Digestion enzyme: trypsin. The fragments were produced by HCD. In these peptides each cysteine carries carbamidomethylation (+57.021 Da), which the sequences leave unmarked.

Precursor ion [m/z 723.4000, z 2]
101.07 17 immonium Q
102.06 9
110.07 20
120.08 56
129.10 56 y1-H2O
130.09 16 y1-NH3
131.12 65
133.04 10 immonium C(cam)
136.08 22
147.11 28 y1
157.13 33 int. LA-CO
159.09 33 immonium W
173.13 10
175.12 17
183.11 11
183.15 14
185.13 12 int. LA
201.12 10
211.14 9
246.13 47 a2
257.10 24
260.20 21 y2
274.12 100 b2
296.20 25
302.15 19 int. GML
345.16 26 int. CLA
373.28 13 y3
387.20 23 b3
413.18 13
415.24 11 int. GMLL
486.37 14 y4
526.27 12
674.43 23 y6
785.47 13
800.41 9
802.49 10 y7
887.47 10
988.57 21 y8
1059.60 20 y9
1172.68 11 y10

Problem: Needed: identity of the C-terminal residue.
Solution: K, lysine.

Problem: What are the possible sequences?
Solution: LCLAWQGMLLLK [probable]

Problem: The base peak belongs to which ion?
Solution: The ion at m/z 274.12 is b2, corresponding to the first 2 residues (LC), charge 1+.

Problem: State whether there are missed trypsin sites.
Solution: None.

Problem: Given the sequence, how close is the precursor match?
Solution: m/z (calc) = 723.4040; error = -5.5 ppm.

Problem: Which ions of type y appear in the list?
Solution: y1, y2, y3, y4, y6, y7, y8, y9 and y10.